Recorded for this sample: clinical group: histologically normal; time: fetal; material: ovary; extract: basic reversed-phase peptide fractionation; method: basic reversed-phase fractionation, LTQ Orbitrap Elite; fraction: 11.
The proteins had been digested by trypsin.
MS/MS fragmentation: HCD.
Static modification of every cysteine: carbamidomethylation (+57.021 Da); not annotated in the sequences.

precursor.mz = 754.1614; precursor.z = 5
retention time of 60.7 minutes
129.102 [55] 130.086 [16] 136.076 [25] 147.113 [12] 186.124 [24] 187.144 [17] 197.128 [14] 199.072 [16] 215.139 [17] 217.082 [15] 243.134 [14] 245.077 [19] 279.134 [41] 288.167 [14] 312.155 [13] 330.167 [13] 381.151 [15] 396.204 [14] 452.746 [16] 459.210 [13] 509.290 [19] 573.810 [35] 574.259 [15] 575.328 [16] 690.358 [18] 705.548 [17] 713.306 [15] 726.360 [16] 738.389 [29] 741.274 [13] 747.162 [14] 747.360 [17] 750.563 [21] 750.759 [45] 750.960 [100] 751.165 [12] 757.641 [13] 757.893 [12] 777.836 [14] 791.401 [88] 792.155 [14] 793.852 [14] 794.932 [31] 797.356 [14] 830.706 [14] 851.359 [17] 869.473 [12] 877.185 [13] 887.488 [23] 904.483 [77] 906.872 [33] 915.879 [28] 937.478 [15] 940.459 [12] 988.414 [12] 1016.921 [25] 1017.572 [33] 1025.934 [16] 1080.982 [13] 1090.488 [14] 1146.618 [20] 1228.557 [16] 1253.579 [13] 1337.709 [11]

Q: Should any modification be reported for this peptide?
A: No, none to report.

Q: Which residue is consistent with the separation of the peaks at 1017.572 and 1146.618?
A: Gap 129.046: glutamate (E), residue mass 129.043.

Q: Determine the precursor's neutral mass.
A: From (m/z − 1.00728) × 5 we get 3765.771 Da.

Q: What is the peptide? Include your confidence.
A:
  EDTEEHHLRDYFEEYGKIDTIEIITDRQSGK, 99%

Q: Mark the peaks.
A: {"147.113": "y1", "575.328": "y5", "288.167": "y5++", "690.358": "y6", "791.401": "y7", "396.204": "y7++", "904.483": "y8", "452.746": "y8++", "1017.572": "y9", "509.290": "y9++", "1146.618": "y10", "573.810": "y10++", "738.389": "y13++", "794.932": "y14++", "887.488": "y16++", "245.077": "b2", "741.274": "b6", "574.259": "b9++", "713.306": "b11++", "851.359": "b13++", "915.879": "b14++", "1025.934": "b16++", "129.102": "y1-H2O", "130.086": "y1-NH3", "186.124": "y2-H2O", "777.836": "b12-H2O++", "906.872": "b14-H2O++", "988.414": "b15-H2O++", "1016.921": "b16-H2O++", "217.082": "a2", "750.563": "precursor-H2O^5", "750.759": "precursor-NH3^5", "187.144": "TI-CO internal", "197.128": "TI-H2O internal", "215.139": "TI internal", "243.134": "IE internal", "312.155": "IDT-H2O internal", "330.167": "IDT internal", "459.210": "DTIE internal", "136.076": "imm Y", "750.960": "precursor-NH3^5 isotope", "751.165": "precursor-NH3^5 2nd isotope"}